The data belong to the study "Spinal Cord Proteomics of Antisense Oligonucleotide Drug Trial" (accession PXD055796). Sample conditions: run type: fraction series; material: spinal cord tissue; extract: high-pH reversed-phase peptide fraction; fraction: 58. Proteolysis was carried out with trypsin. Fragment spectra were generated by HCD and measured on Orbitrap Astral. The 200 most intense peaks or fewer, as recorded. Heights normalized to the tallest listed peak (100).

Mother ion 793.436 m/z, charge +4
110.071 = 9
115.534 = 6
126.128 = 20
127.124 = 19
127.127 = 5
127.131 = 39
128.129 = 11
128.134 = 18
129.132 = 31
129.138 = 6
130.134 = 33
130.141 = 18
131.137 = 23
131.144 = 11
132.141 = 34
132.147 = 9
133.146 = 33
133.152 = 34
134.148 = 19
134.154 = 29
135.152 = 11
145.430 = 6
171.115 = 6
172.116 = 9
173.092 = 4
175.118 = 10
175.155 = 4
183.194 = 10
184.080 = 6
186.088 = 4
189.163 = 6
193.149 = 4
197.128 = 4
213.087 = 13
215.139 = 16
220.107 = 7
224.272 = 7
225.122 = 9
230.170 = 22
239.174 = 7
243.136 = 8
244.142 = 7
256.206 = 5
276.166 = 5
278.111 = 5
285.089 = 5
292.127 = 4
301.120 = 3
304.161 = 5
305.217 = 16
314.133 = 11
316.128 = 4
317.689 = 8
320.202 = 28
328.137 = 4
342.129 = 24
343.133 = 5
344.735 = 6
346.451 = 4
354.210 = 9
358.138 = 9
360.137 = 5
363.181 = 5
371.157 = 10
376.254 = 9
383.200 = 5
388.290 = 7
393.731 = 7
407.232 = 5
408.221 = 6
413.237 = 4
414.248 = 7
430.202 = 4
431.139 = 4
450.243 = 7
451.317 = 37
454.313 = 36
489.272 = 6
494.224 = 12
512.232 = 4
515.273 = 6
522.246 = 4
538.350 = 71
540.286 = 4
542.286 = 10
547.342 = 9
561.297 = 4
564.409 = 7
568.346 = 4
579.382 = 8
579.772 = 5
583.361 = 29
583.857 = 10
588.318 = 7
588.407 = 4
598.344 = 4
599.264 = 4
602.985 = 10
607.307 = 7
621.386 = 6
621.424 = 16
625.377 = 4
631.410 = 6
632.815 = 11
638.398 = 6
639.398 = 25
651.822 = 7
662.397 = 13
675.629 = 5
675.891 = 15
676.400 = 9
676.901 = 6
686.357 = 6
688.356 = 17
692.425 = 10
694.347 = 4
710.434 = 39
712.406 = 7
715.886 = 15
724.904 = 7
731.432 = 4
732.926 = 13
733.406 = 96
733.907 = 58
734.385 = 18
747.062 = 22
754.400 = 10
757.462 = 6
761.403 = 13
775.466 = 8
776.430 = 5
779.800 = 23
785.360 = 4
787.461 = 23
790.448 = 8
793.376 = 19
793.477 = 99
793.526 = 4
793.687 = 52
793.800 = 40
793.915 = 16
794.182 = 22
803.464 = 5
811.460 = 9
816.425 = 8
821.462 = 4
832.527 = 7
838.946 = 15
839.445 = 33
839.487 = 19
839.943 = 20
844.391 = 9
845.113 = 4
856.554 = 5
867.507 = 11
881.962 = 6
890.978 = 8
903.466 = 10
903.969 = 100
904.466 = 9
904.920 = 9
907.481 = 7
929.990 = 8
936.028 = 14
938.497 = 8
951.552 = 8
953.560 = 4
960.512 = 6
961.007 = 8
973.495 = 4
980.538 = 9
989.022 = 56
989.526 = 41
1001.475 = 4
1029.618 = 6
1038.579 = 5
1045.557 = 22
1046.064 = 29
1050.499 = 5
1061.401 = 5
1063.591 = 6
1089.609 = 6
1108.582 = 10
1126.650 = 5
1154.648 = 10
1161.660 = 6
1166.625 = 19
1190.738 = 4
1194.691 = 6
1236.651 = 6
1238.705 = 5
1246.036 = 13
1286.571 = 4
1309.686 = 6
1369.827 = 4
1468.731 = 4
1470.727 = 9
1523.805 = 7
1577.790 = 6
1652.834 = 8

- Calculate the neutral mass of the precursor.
  The m/z less the proton mass (1.00728), all multiplied by 4, is 3169.715 Da.

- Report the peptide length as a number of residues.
  Its length is 21 residues.

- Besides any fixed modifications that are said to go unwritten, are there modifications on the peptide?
  Yes, it has a TMTpro tag on the N-terminus, a TMTpro tag on K3 and a TMTpro tag on K21.

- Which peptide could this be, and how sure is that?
  (tmtpro)-AVK(tmtpro)EEGQDPDEIGIELEATSK(tmtpro) (prob. 0.99)

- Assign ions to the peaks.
  reporter	126.128
reporter	127.124
reporter	127.127
reporter	127.131
reporter	128.129
reporter	128.134
reporter	129.132
reporter	129.138
reporter	130.134
reporter	130.141
reporter	131.137
reporter	131.144
reporter	132.141
reporter	132.147
reporter	133.146
reporter	133.152
reporter	134.148
reporter	134.154
reporter	135.152
AT internal	173.092
GQ internal	186.088
DP internal	213.087
y3++	320.202
PDE internal	342.129
PDE internal iso1	343.133
b1+	376.254
EIGI internal	413.237
y1+	451.317
b3++	454.313
PDEIG internal	512.232
y2+	538.350
b5++	583.361
b5++ iso1	583.857
y3-H2O+	621.386
y3+	639.398
b7++	675.891
y4-H2O+	692.425
y4+	710.434
b8-NH3++	724.904
b8++	733.406
b8++ iso1	733.907
y5-H2O+	821.462
b10++	839.445
b10++ iso1	839.943
b11++	903.969
b11++ iso1	904.466
b12++	960.512
b12++ iso1	961.007
b13++	989.022
b13++ iso1	989.526
b14++	1045.557
b14++ iso1	1046.064
y7-H2O+	1063.591
b16++	1166.625
y8+	1194.691